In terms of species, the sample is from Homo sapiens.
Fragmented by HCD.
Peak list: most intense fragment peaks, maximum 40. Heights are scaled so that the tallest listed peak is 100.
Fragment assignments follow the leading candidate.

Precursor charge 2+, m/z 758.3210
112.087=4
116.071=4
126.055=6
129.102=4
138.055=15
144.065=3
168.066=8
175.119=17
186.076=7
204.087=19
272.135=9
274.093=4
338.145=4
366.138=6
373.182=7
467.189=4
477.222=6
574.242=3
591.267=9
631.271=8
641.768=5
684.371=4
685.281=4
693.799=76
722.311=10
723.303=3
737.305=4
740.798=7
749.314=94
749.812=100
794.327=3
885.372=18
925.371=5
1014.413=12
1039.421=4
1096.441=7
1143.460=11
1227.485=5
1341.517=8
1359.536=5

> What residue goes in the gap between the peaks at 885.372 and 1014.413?
The gap amounts to 129.041; the matching residue is glutamate (E) at residue mass 129.043.

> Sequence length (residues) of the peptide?
Number of residues: 12.

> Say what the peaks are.
175.119: y1 +R
477.222: y4 +GMN
591.267: y5 +N
722.311: y6 +M
885.372: y7 +Y
1014.413: y8 +E
1143.460: y9 +E
693.799: y11^2 +SR
373.182: b3 +ESR
631.271: b5 +EE
794.327: b6 +Y
925.371: b7 +M
1039.421: b8 +N
1096.441: b9 +G
1227.485: b10 +M
1341.517: b11 +N
272.135: y2-NH3
574.242: y5-NH3
641.768: y10-NH3^2
685.281: y11-NH3^2
749.314: precursor-H2O^2
749.812: precursor-NH3^2
112.087: immonium R-NH3

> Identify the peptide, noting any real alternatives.
  ESREEYMNGMNR 99%

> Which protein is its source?
Alpha-S1-casein (CSN1S1, P47710), residues 40 to 51.